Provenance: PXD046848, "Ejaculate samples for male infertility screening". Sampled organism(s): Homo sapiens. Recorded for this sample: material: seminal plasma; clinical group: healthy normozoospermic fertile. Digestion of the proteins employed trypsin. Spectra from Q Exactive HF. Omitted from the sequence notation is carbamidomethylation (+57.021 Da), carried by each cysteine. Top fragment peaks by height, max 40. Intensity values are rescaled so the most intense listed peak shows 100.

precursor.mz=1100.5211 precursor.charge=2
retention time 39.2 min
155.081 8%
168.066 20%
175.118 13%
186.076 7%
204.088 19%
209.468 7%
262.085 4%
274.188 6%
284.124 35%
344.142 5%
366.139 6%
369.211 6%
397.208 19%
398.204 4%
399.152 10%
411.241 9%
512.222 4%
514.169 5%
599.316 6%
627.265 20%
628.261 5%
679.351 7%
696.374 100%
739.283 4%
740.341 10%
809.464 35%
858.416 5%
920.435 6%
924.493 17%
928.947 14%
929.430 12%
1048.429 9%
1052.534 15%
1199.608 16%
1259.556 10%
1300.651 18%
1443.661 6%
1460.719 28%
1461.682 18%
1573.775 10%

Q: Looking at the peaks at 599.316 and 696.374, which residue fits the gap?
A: Observed 97.058, residue mass 97.053, matched to proline (P).

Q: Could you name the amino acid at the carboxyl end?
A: R = arginine.

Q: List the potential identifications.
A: LDDPGEICTFQDIPSTHVR
Estimated probability: 0.99

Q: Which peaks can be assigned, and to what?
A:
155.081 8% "int PG"
168.066 20% "unassigned"
175.118 13% "y1"
186.076 7% "unassigned"
204.088 19% "unassigned"
209.468 7% "unassigned"
262.085 4% "int CT"
274.188 6% "y2"
284.124 35% "int PGE"
344.142 5% "b3"
366.139 6% "unassigned"
369.211 6% "unassigned"
397.208 19% "int PGEI"
398.204 4% "unassigned"
399.152 10% "unassigned"
411.241 9% "y3"
512.222 4% "unassigned"
514.169 5% "unassigned"
599.316 6% "y5"
627.265 20% "b6"
628.261 5% "unassigned"
679.351 7% "y6-NH3"
696.374 100% "y6"
739.283 4% "unassigned"
740.341 10% "b7"
809.464 35% "y7"
858.416 5% "unassigned"
920.435 6% "y16-NH3++"
924.493 17% "y8"
928.947 14% "y16++"
929.430 12% "unassigned"
1048.429 9% "unassigned"
1052.534 15% "y9"
1199.608 16% "y10"
1259.556 10% "unassigned"
1300.651 18% "y11"
1443.661 6% "y12-NH3"
1460.719 28% "y12"
1461.682 18% "unassigned"
1573.775 10% "y13"

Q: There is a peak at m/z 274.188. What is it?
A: For m/z 274.188, the assignment is y2: the last 2 residues (VR), charge 1+.

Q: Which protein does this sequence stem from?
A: Mucin-6 (MUC6, Q6W4X9), residues 206 to 224.

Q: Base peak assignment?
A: What appears at m/z 696.374 is y6, namely the last 6 residues (PSTHVR), charge 1+.